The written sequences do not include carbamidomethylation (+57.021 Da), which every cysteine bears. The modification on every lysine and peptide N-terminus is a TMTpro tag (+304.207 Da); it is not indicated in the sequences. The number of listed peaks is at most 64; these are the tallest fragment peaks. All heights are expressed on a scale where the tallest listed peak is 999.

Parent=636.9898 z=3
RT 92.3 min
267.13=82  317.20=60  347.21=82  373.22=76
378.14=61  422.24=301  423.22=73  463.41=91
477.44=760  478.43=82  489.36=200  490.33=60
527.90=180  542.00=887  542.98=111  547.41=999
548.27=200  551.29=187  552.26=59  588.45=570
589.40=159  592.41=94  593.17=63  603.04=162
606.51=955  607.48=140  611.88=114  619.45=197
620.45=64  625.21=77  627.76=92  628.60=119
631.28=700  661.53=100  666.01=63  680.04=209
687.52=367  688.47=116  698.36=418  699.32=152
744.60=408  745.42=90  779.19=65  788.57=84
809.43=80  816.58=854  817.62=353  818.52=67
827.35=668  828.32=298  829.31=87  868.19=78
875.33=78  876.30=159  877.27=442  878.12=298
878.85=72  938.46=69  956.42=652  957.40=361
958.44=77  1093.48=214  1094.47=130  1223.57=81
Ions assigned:
y3 +SCR: 422.24
y4 +E: 551.29
y5 +F: 698.36
y6 +E: 827.35
y7 +E: 956.42
y8 +H: 1093.48
y8^2+: 547.41
y9^2+ +E: 611.88
y10^2+ +V: 661.53
b2 +AI: 489.36
b3 +V: 588.45
b4 +V: 687.52
b5 +E: 816.58
b6^2+ +H: 477.44
b7^2+ +E: 542.00
b8^2+ +E: 606.51
b9^2+ +F: 680.04
b10^2+ +E: 744.60
b12^2+ +SC: 868.19
y2-18: 317.20
y7-18: 938.46
prec-18^3+: 631.28
y3 13C: 423.22
b2 13C: 490.33
y4 13C: 552.26
b3 13C: 589.40
b4 13C: 688.47
y5 13C: 699.32
b5 13C: 817.62
y6 13C: 828.32
y7 13C: 957.40
y8 13C: 1094.47
Candidate: AIVVEHEEFESCR [high, 99%]
Theoretical neutral mass: 1907.9372 Da
Share of listed intensity explained: 76%
Backbone bonds with an ion: 10 of 12
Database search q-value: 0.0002
Source protein: Centriole and centriolar satellite protein OFD1 (OFD1, O75665)
Position in protein: 492-504
Organism: Homo sapiens
Observed mass: 1907.948 Da

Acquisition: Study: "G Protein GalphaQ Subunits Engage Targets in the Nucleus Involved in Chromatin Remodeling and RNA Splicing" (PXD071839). The sample was prepared from Homo sapiens. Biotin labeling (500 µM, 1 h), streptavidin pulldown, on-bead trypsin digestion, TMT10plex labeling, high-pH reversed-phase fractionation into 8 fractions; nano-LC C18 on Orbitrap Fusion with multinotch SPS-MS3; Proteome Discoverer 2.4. Sample conditions: strain: HEK293A; material: cells; extract: streptavidin pulldown of biotinylated proteins; multiplexed conditions: Galphaq(Q209L)-TurboID, Galphaq(wild type)-TurboID, TurboID-CaaX control. The proteins had been digested by trypsin. Setup: Orbitrap Fusion, CID. The fragment scans are low resolution (about ±0.5 m/z).